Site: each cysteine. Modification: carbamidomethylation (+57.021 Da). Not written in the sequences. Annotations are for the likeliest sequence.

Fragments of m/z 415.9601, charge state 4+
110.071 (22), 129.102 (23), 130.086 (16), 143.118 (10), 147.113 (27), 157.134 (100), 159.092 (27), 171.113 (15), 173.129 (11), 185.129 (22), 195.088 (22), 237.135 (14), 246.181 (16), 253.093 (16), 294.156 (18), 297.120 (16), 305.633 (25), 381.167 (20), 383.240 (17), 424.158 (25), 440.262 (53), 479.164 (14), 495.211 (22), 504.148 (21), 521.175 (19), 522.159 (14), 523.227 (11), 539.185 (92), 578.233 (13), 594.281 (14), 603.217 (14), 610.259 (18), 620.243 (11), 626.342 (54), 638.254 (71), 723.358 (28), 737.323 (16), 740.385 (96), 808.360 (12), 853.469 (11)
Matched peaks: 147.113 [y1]; 246.181 [y2]; 383.240 [y3]; 440.262 [y4]; 626.342 [y5]; 740.385 [y6]; 853.469 [y7]; 424.158 [b4]; 539.185 [b5]; 638.254 [b6]; 737.323 [b7]; 808.360 [b8]; 129.102 [y1-H2O]; 130.086 [y1-NH3]; 723.358 [y6-NH3]; 521.175 [b5-H2O]; 522.159 [b5-NH3]; 620.243 [b6-H2O]; 610.259 [a6]; 143.118 [int. VA-CO]; 157.134 [int. AI-CO]; 171.113 [int. VA]; 185.129 [int. AI]; 195.088 [int. GH]; 237.135 [int. HV]; 253.093 [int. HD]; 294.156 [int. GHV]; 381.167 [int. WGH]; 495.211 [int. NWGH]; 110.071 [imm. H]; 159.092 [imm. W]
Match: DGNHDVVAINWGHVK (99%)
Share of listed intensity explained: 87%
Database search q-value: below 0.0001

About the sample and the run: Organisms in this study: Sulfurospirillum multivorans and Sulfurospirillum cavolei NBRC 109482. Sample details: material: cells; extract: crude extract, short SDS gel cleanup. Proteins were digested with trypsin. Mass spectrometer Orbitrap Fusion, fragmentation HCD.